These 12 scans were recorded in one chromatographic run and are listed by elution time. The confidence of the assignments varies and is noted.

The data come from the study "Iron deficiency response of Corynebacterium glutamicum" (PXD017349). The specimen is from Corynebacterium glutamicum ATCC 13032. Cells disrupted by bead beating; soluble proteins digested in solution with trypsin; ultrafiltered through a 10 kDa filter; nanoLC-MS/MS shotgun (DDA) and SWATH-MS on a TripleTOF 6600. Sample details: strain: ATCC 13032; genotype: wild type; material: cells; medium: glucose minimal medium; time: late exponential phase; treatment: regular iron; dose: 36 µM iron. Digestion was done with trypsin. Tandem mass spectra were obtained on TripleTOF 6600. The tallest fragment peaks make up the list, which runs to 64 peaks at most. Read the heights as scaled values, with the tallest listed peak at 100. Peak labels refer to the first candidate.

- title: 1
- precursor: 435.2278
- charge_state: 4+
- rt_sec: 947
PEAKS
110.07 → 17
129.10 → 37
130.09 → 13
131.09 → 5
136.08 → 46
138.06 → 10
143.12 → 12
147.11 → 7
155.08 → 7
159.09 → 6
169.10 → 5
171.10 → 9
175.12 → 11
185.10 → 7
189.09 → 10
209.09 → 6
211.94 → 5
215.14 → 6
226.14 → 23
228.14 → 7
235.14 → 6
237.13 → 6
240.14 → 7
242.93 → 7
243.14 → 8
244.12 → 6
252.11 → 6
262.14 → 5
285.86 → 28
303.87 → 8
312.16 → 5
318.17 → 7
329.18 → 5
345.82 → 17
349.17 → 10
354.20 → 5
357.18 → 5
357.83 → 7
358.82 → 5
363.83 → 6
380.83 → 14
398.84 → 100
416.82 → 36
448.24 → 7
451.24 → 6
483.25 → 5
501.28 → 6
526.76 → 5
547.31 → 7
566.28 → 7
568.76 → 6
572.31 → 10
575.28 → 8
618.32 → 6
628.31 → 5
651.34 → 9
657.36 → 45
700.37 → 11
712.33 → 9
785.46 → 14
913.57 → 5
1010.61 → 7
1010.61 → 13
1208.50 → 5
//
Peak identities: nothing assigned
Possible peptides: unidentified
Measured neutral mass: 1736.882 Da

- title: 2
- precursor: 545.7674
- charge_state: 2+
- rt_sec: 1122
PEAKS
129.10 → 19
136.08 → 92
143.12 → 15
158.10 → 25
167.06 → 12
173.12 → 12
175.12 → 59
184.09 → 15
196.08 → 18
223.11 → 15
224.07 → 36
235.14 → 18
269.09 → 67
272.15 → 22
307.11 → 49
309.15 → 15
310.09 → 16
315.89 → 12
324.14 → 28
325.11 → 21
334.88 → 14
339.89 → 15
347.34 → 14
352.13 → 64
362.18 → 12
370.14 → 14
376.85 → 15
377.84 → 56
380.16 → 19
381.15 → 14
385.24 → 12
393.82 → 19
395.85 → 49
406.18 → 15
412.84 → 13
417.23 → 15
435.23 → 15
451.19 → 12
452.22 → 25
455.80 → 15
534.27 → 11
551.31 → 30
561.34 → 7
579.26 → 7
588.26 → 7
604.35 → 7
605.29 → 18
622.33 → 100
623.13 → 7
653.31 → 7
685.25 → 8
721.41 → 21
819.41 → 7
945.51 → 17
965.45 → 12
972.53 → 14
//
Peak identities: nothing assigned
Possible peptides: unknown
Measured neutral mass: 1089.520 Da

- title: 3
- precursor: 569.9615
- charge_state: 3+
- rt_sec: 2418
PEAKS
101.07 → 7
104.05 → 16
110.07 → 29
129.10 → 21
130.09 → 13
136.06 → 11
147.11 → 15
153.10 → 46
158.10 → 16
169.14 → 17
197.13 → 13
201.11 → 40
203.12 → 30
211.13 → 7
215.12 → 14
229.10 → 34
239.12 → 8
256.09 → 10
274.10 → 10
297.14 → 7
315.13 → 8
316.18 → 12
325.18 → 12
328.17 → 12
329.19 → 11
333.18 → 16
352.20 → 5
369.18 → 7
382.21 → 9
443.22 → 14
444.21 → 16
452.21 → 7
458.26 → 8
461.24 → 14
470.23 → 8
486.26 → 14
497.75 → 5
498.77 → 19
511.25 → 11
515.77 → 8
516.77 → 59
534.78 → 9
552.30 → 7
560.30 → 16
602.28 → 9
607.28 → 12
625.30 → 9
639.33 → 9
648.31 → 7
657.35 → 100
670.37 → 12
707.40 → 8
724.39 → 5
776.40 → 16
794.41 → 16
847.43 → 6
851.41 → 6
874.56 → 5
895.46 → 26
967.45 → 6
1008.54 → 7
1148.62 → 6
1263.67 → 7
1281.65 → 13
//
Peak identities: nothing assigned
Possible peptides: unknown
Measured neutral mass: 1706.863 Da

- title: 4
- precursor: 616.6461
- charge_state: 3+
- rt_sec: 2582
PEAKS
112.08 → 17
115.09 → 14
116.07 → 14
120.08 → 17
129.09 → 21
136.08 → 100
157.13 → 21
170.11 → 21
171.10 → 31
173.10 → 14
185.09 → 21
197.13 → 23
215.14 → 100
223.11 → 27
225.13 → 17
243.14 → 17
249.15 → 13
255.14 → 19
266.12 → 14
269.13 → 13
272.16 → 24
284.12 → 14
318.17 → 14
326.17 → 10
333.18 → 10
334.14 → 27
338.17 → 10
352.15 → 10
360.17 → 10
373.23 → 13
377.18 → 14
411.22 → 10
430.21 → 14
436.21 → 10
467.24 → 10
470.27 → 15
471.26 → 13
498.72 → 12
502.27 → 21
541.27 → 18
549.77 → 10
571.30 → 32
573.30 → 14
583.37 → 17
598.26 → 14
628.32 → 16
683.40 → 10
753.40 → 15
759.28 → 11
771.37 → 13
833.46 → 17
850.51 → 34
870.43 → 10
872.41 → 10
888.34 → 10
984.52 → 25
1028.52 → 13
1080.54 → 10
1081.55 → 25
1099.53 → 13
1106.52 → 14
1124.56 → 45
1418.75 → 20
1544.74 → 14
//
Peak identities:
373.23: y3
502.27: y4
573.30: y5
571.30: y10++
243.14: b2
1124.56: y10-NH3
225.13: b2-H2O
326.17: b3-H2O
215.14: a2
136.08: imm(Y)
Possible peptides:
#1 ELTSYLPSNNRAETPR: 0.90
Molecular formula: C78H126N24O28 | Mass error: -0.5 ppm | Bonds covered: 5 of 15 | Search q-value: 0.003 | Protein: Detergent sensitivity rescuer dtsR2 (Cgl0707, Q8NSG8) | Measured neutral mass: 1846.916 Da | Stretches of unproven order: E1-L2, T3-L6, P7-R11, T14-R16

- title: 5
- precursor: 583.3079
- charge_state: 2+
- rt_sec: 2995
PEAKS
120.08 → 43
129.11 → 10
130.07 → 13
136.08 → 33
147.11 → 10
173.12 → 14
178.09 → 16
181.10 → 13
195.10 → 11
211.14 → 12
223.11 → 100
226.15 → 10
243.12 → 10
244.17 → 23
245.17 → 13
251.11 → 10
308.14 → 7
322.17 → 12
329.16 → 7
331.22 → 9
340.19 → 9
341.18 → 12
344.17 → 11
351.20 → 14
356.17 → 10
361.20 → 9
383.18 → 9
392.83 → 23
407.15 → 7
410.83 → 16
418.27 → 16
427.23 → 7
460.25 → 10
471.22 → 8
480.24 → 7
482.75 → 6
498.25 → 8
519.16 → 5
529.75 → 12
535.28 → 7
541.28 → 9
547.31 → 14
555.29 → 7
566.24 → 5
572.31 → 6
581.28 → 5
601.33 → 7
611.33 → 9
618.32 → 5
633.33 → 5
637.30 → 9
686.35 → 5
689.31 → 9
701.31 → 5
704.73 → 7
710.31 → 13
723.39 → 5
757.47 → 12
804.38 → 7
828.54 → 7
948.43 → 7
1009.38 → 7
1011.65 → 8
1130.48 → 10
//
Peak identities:
147.11: y1
418.27: y4
547.31: y5
251.11: b2
223.11: a2
340.19: PLE internal
136.08: imm(Y)
Possible peptides:
#1 SYGTPLESALK: 0.50
Measured neutral mass: 1164.601 Da

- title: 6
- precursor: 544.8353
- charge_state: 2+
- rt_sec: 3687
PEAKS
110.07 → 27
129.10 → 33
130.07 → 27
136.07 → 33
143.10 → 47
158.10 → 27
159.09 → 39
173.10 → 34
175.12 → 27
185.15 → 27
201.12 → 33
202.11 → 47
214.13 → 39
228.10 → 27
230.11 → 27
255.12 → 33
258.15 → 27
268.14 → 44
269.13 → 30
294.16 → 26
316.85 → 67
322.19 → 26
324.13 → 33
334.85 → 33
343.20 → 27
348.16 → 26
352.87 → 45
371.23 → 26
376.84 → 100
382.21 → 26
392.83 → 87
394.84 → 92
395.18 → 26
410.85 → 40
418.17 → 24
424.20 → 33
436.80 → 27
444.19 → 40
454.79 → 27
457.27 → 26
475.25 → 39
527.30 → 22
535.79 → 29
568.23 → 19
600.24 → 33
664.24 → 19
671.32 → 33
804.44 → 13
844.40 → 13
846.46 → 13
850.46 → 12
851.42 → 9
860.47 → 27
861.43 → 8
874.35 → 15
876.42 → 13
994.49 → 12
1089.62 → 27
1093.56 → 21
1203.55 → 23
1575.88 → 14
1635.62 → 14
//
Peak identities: nothing assigned
Possible peptides: not identified
Measured neutral mass: 1087.656 Da

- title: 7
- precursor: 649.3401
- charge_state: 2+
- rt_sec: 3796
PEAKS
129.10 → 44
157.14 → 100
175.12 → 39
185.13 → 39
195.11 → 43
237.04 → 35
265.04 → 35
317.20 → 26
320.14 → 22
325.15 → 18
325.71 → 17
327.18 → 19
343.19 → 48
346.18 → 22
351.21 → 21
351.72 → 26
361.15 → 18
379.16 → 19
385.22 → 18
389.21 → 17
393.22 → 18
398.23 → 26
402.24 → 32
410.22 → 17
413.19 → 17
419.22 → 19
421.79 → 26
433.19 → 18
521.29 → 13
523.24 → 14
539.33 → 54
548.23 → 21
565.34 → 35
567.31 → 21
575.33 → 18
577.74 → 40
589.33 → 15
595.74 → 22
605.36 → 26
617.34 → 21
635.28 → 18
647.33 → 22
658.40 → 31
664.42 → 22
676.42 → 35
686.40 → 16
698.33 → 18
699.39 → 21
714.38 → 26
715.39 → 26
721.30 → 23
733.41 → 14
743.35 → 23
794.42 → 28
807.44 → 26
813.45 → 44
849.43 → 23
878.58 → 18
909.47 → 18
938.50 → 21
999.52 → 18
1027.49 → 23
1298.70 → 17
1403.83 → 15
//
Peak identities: nothing assigned
Possible peptides: not identified
Measured neutral mass: 1296.666 Da

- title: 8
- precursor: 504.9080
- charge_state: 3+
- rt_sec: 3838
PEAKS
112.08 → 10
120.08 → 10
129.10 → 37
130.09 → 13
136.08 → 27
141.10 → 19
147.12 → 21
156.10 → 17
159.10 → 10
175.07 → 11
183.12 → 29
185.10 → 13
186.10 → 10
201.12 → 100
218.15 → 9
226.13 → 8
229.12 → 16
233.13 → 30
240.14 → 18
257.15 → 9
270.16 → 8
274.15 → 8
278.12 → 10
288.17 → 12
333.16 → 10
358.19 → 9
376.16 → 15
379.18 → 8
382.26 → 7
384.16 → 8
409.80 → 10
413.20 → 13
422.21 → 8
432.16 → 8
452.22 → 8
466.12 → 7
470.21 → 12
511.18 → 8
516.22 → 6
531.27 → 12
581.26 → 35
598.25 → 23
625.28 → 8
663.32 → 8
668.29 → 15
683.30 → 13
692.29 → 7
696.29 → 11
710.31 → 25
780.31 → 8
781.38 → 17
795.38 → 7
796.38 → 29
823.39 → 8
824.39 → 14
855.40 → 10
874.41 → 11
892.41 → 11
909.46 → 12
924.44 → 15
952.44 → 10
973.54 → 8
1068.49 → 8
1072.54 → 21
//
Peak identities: nothing assigned
Possible peptides: unidentified
Measured neutral mass: 1511.702 Da

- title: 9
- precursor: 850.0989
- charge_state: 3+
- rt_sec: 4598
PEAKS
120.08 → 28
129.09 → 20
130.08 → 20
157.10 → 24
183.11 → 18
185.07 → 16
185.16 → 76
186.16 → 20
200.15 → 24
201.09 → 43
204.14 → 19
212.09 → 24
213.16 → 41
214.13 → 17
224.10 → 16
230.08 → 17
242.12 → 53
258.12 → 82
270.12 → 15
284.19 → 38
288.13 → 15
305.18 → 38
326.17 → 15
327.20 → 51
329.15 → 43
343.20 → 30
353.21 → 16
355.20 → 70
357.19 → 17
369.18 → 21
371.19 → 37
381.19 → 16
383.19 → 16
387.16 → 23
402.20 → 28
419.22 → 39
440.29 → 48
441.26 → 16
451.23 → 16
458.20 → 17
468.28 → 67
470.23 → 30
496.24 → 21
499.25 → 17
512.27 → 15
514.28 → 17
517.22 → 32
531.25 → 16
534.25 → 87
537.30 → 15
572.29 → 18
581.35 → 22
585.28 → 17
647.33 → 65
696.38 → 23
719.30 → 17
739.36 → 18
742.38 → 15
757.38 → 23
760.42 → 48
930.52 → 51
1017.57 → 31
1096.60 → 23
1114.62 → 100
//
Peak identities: nothing assigned
Possible peptides: unassigned
Measured neutral mass: 2547.275 Da

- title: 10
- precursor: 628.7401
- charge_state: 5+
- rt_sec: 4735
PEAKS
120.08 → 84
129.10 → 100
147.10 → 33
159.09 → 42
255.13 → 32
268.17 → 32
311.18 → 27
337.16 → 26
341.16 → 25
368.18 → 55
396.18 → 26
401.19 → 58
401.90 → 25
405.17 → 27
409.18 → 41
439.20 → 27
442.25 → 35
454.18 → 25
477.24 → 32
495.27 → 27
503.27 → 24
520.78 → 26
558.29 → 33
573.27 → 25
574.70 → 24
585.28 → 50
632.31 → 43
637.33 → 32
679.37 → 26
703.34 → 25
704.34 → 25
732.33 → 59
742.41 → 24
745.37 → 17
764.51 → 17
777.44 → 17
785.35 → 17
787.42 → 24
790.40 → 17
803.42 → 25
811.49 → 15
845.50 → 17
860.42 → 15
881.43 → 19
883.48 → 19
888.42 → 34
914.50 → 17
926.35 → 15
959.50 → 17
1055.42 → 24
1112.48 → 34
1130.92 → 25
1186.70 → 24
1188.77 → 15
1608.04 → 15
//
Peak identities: nothing assigned
Possible peptides: unidentified
Measured neutral mass: 3138.664 Da

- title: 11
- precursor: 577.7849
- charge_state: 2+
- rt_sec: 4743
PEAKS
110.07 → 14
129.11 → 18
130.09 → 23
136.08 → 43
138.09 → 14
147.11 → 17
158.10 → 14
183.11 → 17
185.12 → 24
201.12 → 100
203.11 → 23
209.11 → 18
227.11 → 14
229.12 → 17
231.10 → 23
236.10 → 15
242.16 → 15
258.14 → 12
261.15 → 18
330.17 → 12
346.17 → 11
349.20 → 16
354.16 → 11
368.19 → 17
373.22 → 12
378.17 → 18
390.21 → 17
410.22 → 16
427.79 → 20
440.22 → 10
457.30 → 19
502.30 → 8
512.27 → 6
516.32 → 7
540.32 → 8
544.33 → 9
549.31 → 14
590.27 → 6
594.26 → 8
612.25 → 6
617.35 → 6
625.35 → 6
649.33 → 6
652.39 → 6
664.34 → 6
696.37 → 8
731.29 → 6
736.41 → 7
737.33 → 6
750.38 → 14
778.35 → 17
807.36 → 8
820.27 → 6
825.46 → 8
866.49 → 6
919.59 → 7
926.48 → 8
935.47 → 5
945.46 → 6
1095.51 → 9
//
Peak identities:
349.20: y3
549.31: y5
696.37: y6
926.48: y8
229.12: b2
330.17: b3
130.09: y1-NH3
201.12: a2
378.17: TEF internal
Possible peptides:
#1 DLTEFISAMK: 0.50
Measured neutral mass: 1153.555 Da

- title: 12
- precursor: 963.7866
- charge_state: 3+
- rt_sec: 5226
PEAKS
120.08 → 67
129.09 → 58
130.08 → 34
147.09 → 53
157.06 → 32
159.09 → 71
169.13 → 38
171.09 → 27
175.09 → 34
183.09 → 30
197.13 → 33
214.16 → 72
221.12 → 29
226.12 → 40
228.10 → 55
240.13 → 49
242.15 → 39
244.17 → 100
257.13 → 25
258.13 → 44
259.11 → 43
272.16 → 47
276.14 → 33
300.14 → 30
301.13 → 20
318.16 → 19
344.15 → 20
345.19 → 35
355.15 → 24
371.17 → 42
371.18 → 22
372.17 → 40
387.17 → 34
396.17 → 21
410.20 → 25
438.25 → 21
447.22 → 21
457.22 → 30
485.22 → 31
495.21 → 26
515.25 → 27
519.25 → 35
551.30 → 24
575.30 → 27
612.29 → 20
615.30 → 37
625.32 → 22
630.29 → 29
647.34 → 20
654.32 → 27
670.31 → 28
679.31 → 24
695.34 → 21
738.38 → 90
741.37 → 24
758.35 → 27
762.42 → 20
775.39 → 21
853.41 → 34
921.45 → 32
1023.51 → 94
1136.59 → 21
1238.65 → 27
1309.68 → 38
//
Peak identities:
244.17: y2
762.42: y6
157.06: b2-H2O
228.10: b3-H2O
120.08: imm(F)
159.09: imm(W)
Possible peptides:
#1 SSASTFGQNAWLVDEMFQQFQKDPK: 0.60
Measured neutral mass: 2888.338 Da